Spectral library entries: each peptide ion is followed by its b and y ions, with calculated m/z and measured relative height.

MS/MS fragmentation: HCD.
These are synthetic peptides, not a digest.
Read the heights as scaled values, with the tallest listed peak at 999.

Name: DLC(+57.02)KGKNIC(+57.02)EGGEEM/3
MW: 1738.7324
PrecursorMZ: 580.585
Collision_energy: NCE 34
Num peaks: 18
150.058 999 y1
229.118 130 b2
279.101 30 y2
389.149 140 b3
465.247 20 b8 2+
517.244 20 b4
545.263 20 b9 2+
574.265 30 b5
609.784 40 b10 2+
638.295 30 b11 2+
666.805 80 b12 2+
702.360 60 b6
731.327 160 b13 2+
795.848 90 b14 2+
816.403 60 b7
929.487 60 b8
1089.518 20 b9
1218.561 20 b10

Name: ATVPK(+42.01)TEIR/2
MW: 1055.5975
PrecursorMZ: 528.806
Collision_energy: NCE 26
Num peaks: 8
173.092 70 b2
288.203 40 y2
393.229 999 y6 2+
442.764 240 y7 2+
518.293 30 y4
688.399 30 y5
785.452 889 y6
884.520 70 y7

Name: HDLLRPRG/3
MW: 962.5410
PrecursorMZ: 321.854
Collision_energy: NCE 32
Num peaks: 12
165.100 31 y3 2+
232.140 61 y2
243.151 41 y4 2+
253.093 500 b2
299.693 122 y5 2+
318.185 61 b5 2+
329.193 877 y3
356.235 754 y6 2+
366.177 255 b3
413.748 999 y7 2+
479.261 71 b4
485.294 20 y4

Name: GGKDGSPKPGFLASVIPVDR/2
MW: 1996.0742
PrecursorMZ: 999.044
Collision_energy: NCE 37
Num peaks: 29
175.119 400 y1
243.145 40 b3
290.146 30 y2
358.172 110 b4
389.214 20 y3
415.194 30 b5
486.267 559 y4
502.226 230 b6
599.351 90 y5
635.861 50 y12 2+
650.338 10 b14 2+
698.420 50 y6
699.909 40 y13 2+
727.373 100 b8
748.435 30 y14 2+
785.452 170 y7
820.462 30 y16 2+
856.489 180 y8
942.023 10 y18 2+
969.573 140 y9
1116.641 50 y10
1173.663 100 y11
1212.637 10 b13
1270.715 999 y12
1398.810 80 y13
1495.863 260 y14
1511.822 40 b16
1754.944 10 y17
1822.970 20 b19

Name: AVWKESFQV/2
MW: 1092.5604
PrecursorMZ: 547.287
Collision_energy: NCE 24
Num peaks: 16
118.086 210 y1
171.113 719 b2
246.145 130 y2
357.192 70 b3
393.213 40 y3
424.719 60 b7 2+
462.235 180 y7 2+
480.245 30 y4
488.748 270 b8 2+
511.769 60 y8 2+
614.330 60 b5
701.362 150 b6
737.383 190 y6
848.430 470 b7
923.462 999 y7
976.489 320 b8

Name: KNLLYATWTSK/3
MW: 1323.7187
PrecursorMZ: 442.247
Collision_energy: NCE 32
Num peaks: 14
147.113 478 y1
234.145 717 y2
243.145 217 b2
311.663 65 y5 2+
335.193 999 y3
356.229 586 b3
469.313 977 b4
521.272 738 y4
622.320 782 y5
632.377 478 b5
693.357 500 y6
703.414 174 b6
804.461 43 b7
856.420 109 y7

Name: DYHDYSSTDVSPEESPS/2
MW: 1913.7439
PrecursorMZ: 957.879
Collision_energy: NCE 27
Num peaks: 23
203.103 999 y2
290.135 280 y3
416.156 50 b3
419.177 30 y4
531.183 80 b4
635.747 20 b11 2+
645.273 400 y6
684.273 10 b12 2+
694.247 100 b5
732.305 230 y7
748.794 10 b13 2+
781.279 70 b6
813.316 20 b14 2+
856.832 30 b15 2+
868.311 30 b7
905.358 20 b16 2+
969.358 40 b8
1084.385 210 b9
1183.454 350 b10
1270.486 340 b11
1496.581 30 b13
1625.624 70 b14
1712.656 110 b15

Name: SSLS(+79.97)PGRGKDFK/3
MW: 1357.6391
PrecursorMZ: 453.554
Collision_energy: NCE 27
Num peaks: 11
147.113 250 y1
175.071 629 b2
294.181 999 y2
404.227 50 y7 2+
452.754 979 y8 2+
533.240 90 b10 2+
536.253 370 y9 2+
592.795 410 y10 2+
594.325 80 y5
636.311 430 y11 2+
904.500 70 y8

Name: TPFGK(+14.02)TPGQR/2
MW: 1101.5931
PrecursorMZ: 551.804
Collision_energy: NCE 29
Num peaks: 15
175.119 120 y1
199.108 140 b2
346.176 40 b3
379.219 90 y7 2+
403.198 60 b4
452.754 430 y8 2+
457.252 260 y4
501.280 999 y9 2+
545.308 90 b5
558.299 280 y5
646.356 90 b6
700.410 70 y6
757.432 330 y7
904.500 310 y8
928.489 70 b9